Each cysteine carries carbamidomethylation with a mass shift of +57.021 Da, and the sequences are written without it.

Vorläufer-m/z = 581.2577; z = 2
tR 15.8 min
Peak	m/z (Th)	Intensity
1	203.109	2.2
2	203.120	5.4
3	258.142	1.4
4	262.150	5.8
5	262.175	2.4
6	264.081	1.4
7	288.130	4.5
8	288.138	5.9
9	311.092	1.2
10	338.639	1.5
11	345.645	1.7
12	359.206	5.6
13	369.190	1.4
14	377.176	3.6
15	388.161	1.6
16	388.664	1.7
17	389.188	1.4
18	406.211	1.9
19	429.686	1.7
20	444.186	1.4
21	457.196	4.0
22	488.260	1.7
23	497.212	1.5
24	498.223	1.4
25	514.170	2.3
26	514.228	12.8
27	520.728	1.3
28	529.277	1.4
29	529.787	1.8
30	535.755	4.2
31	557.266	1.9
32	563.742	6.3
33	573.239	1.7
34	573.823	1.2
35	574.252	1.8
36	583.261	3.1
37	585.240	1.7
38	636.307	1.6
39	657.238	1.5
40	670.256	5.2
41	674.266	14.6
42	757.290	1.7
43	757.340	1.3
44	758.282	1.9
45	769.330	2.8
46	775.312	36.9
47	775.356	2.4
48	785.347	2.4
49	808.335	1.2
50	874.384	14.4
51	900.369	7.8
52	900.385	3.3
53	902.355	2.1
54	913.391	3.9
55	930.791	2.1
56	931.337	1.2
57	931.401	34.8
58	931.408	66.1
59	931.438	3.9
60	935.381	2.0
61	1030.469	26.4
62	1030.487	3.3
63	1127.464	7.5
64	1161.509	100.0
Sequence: MVGVTCHDSR
Confidence: very strong
Also possible: none
Modifications: only the fixed ones; Molecular formula: C45H76N16O16S2; Calculated mass: 1160.5067 Da; Error: -5.0 ppm; Matched intensity: 71%; Backbone bonds with an ion: 8 of 9; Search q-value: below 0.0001; From protein: Thiamine-phosphate synthase (thiE, A0A0H3CD41)
Fragment assignments:
203.120  a2
258.142  internal-GVT
262.150  y2
288.138  b3
369.190  b4-H2O
377.176  y3
388.161  y6++
457.196  y8-H2O++
488.260  b5
497.212  y4-NH3
514.170  internal-TCHD
514.228  y4
657.238  y5-NH3
674.266  y5
757.290  y6-H2O
758.282  y6-NH3
775.312  y6
785.347  b7
874.384  y7
900.369  b8
913.391  y8-H2O
931.408  y8
1030.469  y9
1161.509  parent

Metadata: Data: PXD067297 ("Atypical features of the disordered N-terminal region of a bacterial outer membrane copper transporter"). Species: Caulobacter vibrioides NA1000. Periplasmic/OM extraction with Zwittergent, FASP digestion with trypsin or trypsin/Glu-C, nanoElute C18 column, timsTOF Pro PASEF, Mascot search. Experimental condition: strain: NA1000; medium: PYE. The peptides come from proteins digested with trypsin. The spectra were recorded on timsTOF Pro.